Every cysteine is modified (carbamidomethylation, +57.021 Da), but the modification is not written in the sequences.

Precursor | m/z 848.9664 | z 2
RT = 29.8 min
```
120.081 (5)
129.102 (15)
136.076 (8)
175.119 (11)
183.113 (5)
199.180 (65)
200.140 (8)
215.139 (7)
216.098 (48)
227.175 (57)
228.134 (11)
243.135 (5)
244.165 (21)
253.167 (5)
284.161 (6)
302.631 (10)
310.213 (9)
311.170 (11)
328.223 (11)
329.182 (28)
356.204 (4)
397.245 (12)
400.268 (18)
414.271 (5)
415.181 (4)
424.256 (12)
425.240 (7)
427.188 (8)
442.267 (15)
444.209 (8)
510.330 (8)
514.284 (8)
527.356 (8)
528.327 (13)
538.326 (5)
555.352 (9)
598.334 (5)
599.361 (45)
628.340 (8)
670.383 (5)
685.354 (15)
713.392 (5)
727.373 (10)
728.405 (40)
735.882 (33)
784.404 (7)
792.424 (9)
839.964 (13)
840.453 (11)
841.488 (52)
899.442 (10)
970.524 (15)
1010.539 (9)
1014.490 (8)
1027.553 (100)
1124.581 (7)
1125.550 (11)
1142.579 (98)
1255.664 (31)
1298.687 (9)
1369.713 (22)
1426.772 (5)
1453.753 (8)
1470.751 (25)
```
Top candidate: LLTNLDGELEAQRPK
Confidence: high, 99%
Runners-up: n/a
Molecular formula: C73H125N21O25; Error: +1.6 ppm; Source protein: Alpha actinin sarcomeric (EmuJ_000856100, A0A068Y8Y2); Protein positions: 681-695; Observed mass: 1695.918 Da
What each peak is: 244.165 = y2 +PK, 400.268 = y3 +R, 528.327 = y4 +Q, 599.361 = y5 +A, 728.405 = y6 +E, 841.488 = y7 +L, 970.524 = y8 +E, 1027.553 = y9 +G, 514.284 = y9^2+, 1142.579 = y10 +D, 1255.664 = y11 +L, 628.340 = y11^2+, 1369.713 = y12 +N, 685.354 = y12^2+, 1470.751 = y13 +T, 735.882 = y13^2+, 792.424 = y14^2+ +L, 227.175 = b2 +LL, 328.223 = b3 +T, 442.267 = b4 +N, 555.352 = b5 +L, 670.383 = b6 +D, 1453.753 = b13, 129.102 = y1-H2O, 1010.539 = y9-NH3, 1124.581 = y10-H2O, 1125.550 = y10-NH3, 310.213 = b3-H2O, 424.256 = b4-H2O, 425.240 = b4-NH3, 538.326 = b5-NH3, 199.180 = a2, 414.271 = a4, 527.356 = a5, 839.964 = parent-H2O^2+, 840.453 = parent-NH3^2+, 200.140 = int NL-CO, 215.139 = int LT, 216.098 = int TN, 228.134 = int NL, 243.135 = int EL, 311.170 = int LTN-H2O, 329.182 = int LTN, 356.204 = int AQR, 415.181 = int LDGE, 444.209 = int TNLD

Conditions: In terms of species, the sample is from Echinococcus multilocularis. Sample details: material: metacestode vesicle tissue; method: nanoLC C18, Q Exactive, data-dependent label-free. Proteins were cut into peptides with trypsin. The method of fragmentation was HCD.